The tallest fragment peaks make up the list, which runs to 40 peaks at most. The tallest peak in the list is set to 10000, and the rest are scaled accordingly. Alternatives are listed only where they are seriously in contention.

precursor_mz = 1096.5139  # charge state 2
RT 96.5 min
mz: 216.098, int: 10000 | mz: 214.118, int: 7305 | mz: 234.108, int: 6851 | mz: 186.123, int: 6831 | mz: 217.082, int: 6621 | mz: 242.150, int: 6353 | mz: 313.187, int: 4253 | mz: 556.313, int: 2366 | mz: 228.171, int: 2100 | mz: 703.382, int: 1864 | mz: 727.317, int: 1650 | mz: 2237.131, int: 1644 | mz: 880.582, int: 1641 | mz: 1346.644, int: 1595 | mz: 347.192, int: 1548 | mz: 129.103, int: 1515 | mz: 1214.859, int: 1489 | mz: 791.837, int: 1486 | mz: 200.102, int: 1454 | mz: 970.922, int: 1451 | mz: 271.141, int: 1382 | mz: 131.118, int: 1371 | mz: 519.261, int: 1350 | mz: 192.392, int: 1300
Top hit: NVVKDFGADNTGQNDAAGAIQS, 90%
Calculated monoisotopic mass: 2191.0142 Da
Bond coverage: 7 of 21
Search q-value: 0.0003
Measured neutral mass: 2191.013 Da
Fragment matches: a2 186.123; int AAG 200.102; b2 214.118; y2-18 216.098; y2-17 217.082; int VK 228.171; y2 234.108; int IQ 242.150; int AAGA 271.141; b3 313.187; y3 347.192; b5 556.313; b6 703.382; b13 1346.644

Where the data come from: Sample conditions: strain: CEA10; material: resting conidia. The digesting enzyme was trypsin. The mass spectrometer used for acquisition was Q Exactive.